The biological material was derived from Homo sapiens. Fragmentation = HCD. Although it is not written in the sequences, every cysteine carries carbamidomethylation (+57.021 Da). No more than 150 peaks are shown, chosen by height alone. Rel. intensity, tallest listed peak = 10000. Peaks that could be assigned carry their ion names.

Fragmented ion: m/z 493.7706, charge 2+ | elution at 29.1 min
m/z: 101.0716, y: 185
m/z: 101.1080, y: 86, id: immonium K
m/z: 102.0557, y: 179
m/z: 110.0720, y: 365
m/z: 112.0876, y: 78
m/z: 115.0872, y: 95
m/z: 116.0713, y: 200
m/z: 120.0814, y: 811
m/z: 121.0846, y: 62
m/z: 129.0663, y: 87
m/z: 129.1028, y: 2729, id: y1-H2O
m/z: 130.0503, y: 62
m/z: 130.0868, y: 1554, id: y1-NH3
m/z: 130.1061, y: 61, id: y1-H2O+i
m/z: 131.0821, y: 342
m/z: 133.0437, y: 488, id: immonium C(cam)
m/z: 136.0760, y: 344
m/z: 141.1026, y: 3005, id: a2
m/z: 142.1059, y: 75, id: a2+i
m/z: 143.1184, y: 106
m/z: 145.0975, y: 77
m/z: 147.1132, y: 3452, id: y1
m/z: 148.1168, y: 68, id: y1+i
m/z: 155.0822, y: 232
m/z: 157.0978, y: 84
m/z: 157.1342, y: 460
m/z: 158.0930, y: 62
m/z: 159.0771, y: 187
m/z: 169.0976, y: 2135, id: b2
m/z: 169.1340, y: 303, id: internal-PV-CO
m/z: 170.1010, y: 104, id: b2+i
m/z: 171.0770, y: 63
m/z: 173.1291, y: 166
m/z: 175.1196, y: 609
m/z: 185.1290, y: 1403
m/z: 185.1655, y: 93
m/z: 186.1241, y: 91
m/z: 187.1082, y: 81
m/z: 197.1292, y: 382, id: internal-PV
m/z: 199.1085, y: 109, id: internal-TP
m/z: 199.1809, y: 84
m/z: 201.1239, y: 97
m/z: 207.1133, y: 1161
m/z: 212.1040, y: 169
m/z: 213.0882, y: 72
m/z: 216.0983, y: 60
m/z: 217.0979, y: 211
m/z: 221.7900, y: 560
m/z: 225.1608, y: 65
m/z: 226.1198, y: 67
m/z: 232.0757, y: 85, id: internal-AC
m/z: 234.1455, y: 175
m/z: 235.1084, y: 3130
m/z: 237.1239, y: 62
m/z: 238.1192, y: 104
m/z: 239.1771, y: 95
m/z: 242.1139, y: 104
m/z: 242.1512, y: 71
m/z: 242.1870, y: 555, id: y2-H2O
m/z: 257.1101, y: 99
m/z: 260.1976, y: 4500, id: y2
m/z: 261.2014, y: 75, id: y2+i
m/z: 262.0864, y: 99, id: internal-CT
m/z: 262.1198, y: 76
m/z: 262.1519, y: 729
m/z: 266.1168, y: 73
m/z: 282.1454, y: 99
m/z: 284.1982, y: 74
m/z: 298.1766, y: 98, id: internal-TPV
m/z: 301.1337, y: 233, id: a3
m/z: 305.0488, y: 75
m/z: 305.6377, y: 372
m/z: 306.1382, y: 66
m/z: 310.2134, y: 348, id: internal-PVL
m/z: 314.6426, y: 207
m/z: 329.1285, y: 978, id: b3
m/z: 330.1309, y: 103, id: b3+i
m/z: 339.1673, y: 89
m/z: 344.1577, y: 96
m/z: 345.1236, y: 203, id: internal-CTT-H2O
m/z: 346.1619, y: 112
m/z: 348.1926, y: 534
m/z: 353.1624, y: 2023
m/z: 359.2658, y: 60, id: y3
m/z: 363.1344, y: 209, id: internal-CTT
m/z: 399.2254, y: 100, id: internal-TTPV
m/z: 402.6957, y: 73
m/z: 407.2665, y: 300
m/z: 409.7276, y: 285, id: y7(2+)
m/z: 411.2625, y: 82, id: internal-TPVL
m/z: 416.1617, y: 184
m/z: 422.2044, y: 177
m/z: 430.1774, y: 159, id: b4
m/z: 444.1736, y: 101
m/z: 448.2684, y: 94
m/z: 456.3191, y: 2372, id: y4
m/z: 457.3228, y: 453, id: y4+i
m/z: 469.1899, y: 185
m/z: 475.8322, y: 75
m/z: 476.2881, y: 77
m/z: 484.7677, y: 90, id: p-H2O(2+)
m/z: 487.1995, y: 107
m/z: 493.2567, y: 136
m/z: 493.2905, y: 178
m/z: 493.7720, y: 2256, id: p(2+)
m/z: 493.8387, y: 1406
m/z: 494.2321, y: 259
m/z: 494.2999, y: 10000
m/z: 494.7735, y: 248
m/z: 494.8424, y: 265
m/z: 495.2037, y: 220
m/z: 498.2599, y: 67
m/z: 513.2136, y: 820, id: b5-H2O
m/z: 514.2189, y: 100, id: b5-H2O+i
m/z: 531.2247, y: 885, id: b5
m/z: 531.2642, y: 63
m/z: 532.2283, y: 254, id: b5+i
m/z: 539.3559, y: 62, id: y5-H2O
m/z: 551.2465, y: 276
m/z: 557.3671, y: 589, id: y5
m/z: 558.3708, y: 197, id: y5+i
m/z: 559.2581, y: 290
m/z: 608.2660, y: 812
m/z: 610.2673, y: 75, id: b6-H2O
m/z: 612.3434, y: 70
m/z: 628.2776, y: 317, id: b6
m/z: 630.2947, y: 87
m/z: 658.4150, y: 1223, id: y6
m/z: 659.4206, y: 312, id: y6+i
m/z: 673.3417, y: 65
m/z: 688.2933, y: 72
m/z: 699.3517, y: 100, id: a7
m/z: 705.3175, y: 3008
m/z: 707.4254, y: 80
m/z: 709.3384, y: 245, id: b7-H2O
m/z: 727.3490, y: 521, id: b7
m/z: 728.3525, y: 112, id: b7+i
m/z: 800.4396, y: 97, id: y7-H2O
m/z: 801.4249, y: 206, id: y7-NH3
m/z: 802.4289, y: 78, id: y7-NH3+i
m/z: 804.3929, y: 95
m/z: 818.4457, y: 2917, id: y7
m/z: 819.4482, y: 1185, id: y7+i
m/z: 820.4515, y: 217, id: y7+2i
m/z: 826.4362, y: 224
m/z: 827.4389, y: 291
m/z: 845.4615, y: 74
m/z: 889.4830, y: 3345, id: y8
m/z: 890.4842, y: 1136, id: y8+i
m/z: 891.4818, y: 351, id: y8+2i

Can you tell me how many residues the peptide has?
Number of residues: 9.

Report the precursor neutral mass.
It is 985.527 Da, since (m/z − 1.00728) × 2 gives that value.

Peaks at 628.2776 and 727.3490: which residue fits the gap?
A residue mass of 99.0684, that of valine (V), matches the observed gap of 99.0714.

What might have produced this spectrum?
PACTTPVLK
Match confidence: almost certain, 99%
Runners-up: none

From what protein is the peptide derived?
Exportin-7 (XPO7, Q9UIA9), residues 765 to 773.

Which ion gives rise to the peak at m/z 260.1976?
It is y2 at m/z 260.1976: the last 2 residues (LK), charge 1+.